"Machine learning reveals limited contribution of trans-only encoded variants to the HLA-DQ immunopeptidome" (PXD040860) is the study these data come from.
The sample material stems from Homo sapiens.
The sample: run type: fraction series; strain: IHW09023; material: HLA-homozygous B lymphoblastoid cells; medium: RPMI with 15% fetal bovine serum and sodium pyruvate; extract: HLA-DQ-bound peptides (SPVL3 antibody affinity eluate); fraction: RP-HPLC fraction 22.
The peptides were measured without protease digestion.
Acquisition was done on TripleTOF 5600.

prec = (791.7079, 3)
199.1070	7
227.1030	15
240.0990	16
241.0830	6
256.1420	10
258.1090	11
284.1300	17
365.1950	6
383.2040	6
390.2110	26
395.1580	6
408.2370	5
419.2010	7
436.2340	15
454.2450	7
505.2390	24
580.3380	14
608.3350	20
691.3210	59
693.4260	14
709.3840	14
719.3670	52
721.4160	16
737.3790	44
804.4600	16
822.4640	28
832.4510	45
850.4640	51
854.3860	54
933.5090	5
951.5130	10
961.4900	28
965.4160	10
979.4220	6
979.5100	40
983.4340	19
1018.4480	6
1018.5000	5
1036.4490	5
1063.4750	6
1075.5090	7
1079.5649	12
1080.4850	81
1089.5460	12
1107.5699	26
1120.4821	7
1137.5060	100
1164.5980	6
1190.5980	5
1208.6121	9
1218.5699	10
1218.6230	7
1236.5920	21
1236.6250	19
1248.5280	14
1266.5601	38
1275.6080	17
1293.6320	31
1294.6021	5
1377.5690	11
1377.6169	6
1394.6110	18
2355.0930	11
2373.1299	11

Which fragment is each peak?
[(390.21, "y3"), (505.24, "y4"), (691.32, "y5"), (854.39, "y6"), (983.43, "y7"), (1080.49, "y8"), (1137.51, "y9"), (1266.56, "y10"), (1394.61, "y11"), (227.10, "b2"), (383.20, "b3"), (454.25, "b4"), (737.38, "b6"), (850.46, "b7"), (979.51, "b8"), (1107.57, "b9"), (1236.63, "b10"), (1293.63, "b11"), (965.42, "y7-H2O"), (1120.48, "y9-NH3"), (1248.53, "y10-H2O"), (1377.57, "y11-NH3"), (365.20, "b3-H2O"), (436.23, "b4-H2O"), (719.37, "b6-H2O"), (832.45, "b7-H2O"), (961.49, "b8-H2O"), (1089.55, "b9-H2O"), (1275.61, "b11-H2O"), (199.11, "a2"), (709.38, "a6"), (822.46, "a7"), (951.51, "a8"), (1079.56, "a9"), (1208.61, "a10"), (2373.13, "precursor"), (240.10, "int EQ-H2O"), (258.11, "int EQ"), (284.13, "int EGP"), (608.34, "int PRAPW"), (721.42, "int PRAPWI")]

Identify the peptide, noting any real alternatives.
EPRAPWIEQEGPEYWDRNT - 99%

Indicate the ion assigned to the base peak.
Ion y9 is the peak at m/z 1137.5060: the last 9 residues (GPEYWDRNT), charge 1+.

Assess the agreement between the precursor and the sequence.
Compared with the calculated m/z (791.7013), the error amounts to +8.3 ppm.